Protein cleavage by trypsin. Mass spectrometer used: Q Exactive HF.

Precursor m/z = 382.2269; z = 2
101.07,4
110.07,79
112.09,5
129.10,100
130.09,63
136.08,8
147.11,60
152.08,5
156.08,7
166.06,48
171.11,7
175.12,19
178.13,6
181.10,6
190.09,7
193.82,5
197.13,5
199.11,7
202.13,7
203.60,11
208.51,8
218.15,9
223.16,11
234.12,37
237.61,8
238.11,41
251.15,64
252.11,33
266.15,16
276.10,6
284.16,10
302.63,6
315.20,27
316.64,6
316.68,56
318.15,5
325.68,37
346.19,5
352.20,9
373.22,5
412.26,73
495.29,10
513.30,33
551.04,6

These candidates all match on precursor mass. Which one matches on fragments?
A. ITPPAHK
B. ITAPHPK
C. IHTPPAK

(C)
How many b and y ions match? 2 for A, 2 for B and 8 for C.

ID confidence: confident
Assignments: imm. H 110.07, y1-H2O 129.10, y1-NH3 130.09, y1 147.11, int. TP-CO 171.11, int. TP-H2O 181.10, int. TP 199.11, y2 218.15, a2 223.16, b2 251.15, int. PPA 266.15, y3 315.20, y6-H2O++ 316.68, y6++ 325.68, b3 352.20, precursor-H2O++ 373.22, y4 412.26, y5-H2O 495.29, y5 513.30